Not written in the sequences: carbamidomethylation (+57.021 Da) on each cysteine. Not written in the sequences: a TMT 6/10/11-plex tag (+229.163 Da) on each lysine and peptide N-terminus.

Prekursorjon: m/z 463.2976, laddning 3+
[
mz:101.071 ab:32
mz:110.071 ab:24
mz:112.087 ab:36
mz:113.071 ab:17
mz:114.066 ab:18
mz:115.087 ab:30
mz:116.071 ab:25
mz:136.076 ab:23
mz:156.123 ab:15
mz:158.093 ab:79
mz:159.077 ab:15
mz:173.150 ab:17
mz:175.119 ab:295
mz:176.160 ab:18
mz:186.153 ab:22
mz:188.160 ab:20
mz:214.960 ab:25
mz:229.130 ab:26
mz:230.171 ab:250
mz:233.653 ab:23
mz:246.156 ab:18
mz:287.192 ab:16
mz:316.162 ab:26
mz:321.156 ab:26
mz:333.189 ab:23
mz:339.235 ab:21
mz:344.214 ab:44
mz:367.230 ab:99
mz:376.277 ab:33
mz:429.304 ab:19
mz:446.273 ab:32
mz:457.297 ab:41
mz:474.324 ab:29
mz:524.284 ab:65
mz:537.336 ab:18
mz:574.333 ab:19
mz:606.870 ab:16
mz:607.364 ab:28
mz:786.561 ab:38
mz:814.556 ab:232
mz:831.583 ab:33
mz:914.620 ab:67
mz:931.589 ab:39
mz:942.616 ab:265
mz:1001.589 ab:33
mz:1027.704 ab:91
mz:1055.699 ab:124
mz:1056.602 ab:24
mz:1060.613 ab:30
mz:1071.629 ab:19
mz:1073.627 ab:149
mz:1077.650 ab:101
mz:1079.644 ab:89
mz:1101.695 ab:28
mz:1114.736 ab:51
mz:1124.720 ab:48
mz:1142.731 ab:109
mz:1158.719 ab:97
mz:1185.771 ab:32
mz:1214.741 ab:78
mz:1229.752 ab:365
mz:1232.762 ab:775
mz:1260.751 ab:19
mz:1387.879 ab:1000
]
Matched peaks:
* 175.12 = y1
* 246.16 = y2
* 333.19 = y3
* 446.27 = y4
* 574.33 = y5
* 931.59 = y6
* 1101.70 = y8
* 287.19 = b1
* 344.21 = b2
* 457.30 = b3
* 814.56 = b4
* 942.62 = b5
* 1055.70 = b6
* 1142.73 = b7
* 158.09 = y1-NH3
* 229.13 = y2-NH3
* 316.16 = y3-NH3
* 1124.72 = b7-H2O
* 429.30 = a3
* 786.56 = a4
* 914.62 = a5
* 1027.70 = a6
* 1114.74 = a7
* 1387.88 = prec
* 101.07 = imm(Q)
* 112.09 = imm(R-NH3)
* 230.17 = intact tag
Candidate: GGLKQLSAR (very high)
Chemical formula: C55[13C]8H112N16[15N]2O16 | Monoisotopic mass: 1386.8713 Da | Mass error: -0.2 ppm | Backbone bonds with an ion: 8 of 8 | From protein: ATP-dependent RNA helicase DDX54 (DDX54, Q8TDD1) | Protein positions: 845-853 | Order not fixed by the main ion series: none

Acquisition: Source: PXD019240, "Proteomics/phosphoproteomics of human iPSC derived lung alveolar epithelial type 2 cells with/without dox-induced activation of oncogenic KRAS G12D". Sample species: Homo sapiens. Experimental condition: strain: iPSC line with NKX2-1 GFP and SFTPC tdTomato reporters; material: iPSC-derived alveolar epithelial type 2 cells; genotype: doxycycline-inducible KRAS G12D in AAVS1; extract: whole proteome; tmt mix: doxycycline vs vehicle. The digesting enzyme was trypsin. The data come from Q Exactive HF-X. Peaks come from MaxQuant's processed lists, in which most multiply charged fragments are given as 1+.